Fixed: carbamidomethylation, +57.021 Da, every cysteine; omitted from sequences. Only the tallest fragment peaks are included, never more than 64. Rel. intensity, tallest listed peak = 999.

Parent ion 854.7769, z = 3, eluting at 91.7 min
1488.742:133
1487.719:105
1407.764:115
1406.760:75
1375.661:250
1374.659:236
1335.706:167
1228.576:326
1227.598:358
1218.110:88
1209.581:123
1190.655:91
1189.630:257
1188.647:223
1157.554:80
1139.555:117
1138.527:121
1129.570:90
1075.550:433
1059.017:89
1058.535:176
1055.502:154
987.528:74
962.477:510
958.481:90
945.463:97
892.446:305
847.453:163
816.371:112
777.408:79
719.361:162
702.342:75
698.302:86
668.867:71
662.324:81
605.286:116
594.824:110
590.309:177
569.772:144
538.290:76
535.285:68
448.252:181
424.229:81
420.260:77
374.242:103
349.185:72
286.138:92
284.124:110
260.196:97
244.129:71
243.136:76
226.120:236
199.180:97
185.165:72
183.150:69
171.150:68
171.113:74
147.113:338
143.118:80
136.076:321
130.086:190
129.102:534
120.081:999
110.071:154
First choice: KGYVSLEDYTAFLIDKESENIK - 0.99
Formula: C116H180N26O39
Theoretical neutral mass: 2561.2901 Da
Explained intensity: 73%
Bonds covered: 17 of 21
Observed mass: 2561.309 Da
Fragment ions:
1488.742:133 unassigned
1487.719:105 b13
1407.764:115 y12 13C
1406.760:75 y12
1375.661:250 b12 13C
1374.659:236 b12
1335.706:167 y11
1228.576:326 unassigned
1227.598:358 b11
1218.110:88 unassigned
1209.581:123 b11-H2O
1190.655:91 unassigned
1189.630:257 unassigned
1188.647:223 y10
1157.554:80 unassigned
1139.555:117 unassigned
1138.527:121 b10-H2O
1129.570:90 unassigned
1075.550:433 y9
1059.017:89 unassigned
1058.535:176 y9-NH3
1055.502:154 b9
987.528:74 unassigned
962.477:510 y8
958.481:90 unassigned
945.463:97 y8-NH3
892.446:305 b8
847.453:163 y7
816.371:112 unassigned
777.408:79 b7
719.361:162 y6
702.342:75 y6-NH3
698.302:86 unassigned
668.867:71 unassigned
662.324:81 unassigned
605.286:116 b11-H2O++
594.824:110 y10++
590.309:177 y5
569.772:144 b10-H2O++
538.290:76 y9++
535.285:68 b5
448.252:181 b4
424.229:81 y7++
420.260:77 a4
374.242:103 y3
349.185:72 b3
286.138:92 unassigned
284.124:110 unassigned
260.196:97 y2
244.129:71 internal DK
243.136:76 y4-H2O++
226.120:236 unassigned
199.180:97 unassigned
185.165:72 unassigned
183.150:69 unassigned
171.150:68 unassigned
171.113:74 unassigned
147.113:338 y1
143.118:80 unassigned
136.076:321 Y immonium
130.086:190 y1-NH3
129.102:534 y1-H2O
120.081:999 F immonium
110.071:154 unassigned

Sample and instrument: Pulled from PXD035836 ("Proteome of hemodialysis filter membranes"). The sample is from Homo sapiens. Sample details: material: hemodialysis membrane eluate; clinical group: end stage renal disease; treatment: hemodialysis; extract: chaotropic buffer elution; time: day 9; method: Orbitrap Exploris 480 with FAIMS. Protease used: trypsin. Acquired with HCD fragmentation.